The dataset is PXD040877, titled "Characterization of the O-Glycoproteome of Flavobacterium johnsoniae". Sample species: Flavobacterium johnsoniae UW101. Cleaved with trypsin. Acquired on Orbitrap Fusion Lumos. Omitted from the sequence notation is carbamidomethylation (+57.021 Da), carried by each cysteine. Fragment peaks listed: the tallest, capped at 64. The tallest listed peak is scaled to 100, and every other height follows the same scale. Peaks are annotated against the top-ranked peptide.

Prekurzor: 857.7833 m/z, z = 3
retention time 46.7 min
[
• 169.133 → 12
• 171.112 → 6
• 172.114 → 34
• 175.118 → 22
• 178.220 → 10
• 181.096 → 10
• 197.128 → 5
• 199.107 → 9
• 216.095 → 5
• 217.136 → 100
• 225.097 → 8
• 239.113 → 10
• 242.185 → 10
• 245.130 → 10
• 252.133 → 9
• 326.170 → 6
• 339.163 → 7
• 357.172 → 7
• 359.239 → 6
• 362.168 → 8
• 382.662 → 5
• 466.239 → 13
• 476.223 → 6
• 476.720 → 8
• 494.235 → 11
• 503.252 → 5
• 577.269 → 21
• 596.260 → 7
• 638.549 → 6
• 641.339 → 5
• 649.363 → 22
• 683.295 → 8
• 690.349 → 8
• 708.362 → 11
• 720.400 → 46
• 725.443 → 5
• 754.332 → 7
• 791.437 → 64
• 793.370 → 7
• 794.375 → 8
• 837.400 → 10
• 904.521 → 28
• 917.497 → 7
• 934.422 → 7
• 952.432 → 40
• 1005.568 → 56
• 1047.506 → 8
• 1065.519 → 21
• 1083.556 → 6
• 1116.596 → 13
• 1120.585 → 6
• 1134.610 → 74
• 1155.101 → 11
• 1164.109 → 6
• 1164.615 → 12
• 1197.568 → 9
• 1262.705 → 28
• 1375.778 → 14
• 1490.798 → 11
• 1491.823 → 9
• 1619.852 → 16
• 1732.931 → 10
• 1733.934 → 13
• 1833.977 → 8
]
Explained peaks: 175.118 y1; 359.239 y3; 649.363 y5; 720.400 y6; 791.437 y7; 904.521 y8; 1005.568 y9; 1134.610 y10; 1262.705 y11; 1375.778 y12; 1619.852 y14; 1732.931 y15; 1833.977 y16; 917.497 y16++; 1164.109 y21++; 245.130 b2; 1116.596 y10-H2O; 1155.101 y21-H2O++; 217.136 a2; 171.112 internal-PT-CO; 181.096 internal-PT-H2O; 199.107 internal-PT; 225.097 internal-SH; 239.113 internal-HT; 242.185 internal-IK; 357.172 internal-PTAS; 362.168 internal-AFE[+14.0157]; 494.235 internal-PTASH; 1164.615 y21++ isotope; 1733.934 y15 isotope
Top hit: MIPTASHTLEDIKETLAAFE[+14.0157]AIR
Probability correct: 85%
Modified residues: methylation on E20
Formula: C114H187N29O36S
Monoisotopic mass: 2570.3414 Da
Mass error: -5.2 ppm
Backbone bonds with an ion: 14 of 22
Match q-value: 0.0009
From protein: 8-amino-7-oxononanoate synthase (Fjoh_2419, A5FH75)
Location: 377-399